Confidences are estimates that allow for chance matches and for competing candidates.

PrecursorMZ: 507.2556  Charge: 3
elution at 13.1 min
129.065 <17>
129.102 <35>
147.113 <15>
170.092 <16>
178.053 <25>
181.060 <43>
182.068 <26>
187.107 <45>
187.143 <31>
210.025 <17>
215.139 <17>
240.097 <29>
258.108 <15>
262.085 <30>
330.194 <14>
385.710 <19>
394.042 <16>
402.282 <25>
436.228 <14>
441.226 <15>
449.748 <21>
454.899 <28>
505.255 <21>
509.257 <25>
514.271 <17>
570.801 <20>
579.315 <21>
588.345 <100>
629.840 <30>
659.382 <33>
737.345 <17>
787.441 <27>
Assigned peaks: 147.11: y1; 402.28: y3; 588.35: y5; 659.38: y6; 330.19: y6^2+; 787.44: y7; 579.32: y10^2+; 629.84: y11^2+; 262.09: b2; 129.10: y1-H2O; 385.71: y7-NH3^2+; 570.80: y10-NH3^2+; 129.07: AG internal; 187.14: TI-CO internal; 215.14: TI internal; 240.10: EQ-H2O internal; 258.11: EQ internal
Top candidate: NM[+15.9949]TIEQQAGEVRK
Match confidence: 99%
Theoretical neutral mass: 1518.7460 Da
Share of listed intensity explained: 58%
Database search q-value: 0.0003
Measured neutral mass: 1518.745 Da
Stretches of unproven order: N1-M2, I4-Q6, G9-E10, V11-R12

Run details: Sample conditions: material: biological traces on historical clothing; extract: SDS-PAGE single band, trypsin digest. Proteolytic enzyme: trypsin. What were the spectra measured on? Orbitrap Astral.